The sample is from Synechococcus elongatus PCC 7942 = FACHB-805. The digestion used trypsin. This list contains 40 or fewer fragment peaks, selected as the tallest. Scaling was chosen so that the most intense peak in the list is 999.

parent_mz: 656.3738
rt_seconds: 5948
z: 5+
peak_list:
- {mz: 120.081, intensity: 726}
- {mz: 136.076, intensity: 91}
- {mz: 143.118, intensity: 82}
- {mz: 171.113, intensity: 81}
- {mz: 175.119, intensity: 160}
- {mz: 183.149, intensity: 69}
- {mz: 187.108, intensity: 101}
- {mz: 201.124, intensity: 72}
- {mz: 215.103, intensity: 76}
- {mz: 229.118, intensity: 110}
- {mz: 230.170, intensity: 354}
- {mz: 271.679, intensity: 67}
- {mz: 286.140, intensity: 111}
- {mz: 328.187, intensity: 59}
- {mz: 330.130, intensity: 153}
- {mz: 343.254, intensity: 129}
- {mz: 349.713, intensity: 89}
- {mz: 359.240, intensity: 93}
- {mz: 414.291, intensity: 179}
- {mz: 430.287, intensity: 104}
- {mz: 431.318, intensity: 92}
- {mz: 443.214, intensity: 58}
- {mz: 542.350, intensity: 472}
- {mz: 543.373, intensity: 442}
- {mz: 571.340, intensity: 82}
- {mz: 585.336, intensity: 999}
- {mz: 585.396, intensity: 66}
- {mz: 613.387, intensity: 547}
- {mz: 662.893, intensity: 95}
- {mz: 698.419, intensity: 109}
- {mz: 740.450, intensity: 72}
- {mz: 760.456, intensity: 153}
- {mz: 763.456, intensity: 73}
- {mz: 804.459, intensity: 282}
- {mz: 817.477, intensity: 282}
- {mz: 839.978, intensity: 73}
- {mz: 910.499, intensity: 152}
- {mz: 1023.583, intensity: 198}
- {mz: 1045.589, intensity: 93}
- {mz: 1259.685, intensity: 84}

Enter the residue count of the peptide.
Residue count: 26.

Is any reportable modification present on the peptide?
Yes, specifically a TMT 6/10/11-plex tag on the N-terminus and a TMT 6/10/11-plex tag on K18.

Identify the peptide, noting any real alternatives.
(+229.16)-LAQAFGLDVDLVQAPWGK(+229.16)PLDPEAIR
How sure: 0.98

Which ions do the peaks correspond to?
[(120.081, "Imm-F"), (143.118, "int. GL-CO"), (171.113, "int. GL"), (175.119, "y(1)"), (187.108, "int. DV-CO"), (201.124, "int. LD-CO"), (215.103, "int. DV"), (229.118, "int. LD"), (230.170, "cleaved tag"), (286.140, "int. GLD"), (328.187, "int. LDV"), (330.130, "int. DVD"), (343.254, "b(1)"), (359.240, "y(3)"), (414.291, "b(2)"), (443.214, "int. LDVD"), (542.350, "b(3)"), (585.336, "y(5)"), (585.396, "a(4)"), (613.387, "b(4)"), (662.893, "y(10)++"), (698.419, "int. PWGK(+229.16)"), (760.456, "b(5)"), (804.459, "y(12)++"), (817.477, "b(6)"), (839.978, "y(13)++"), (910.499, "y(8)"), (1045.589, "b(8)"), (1259.685, "b(10)")]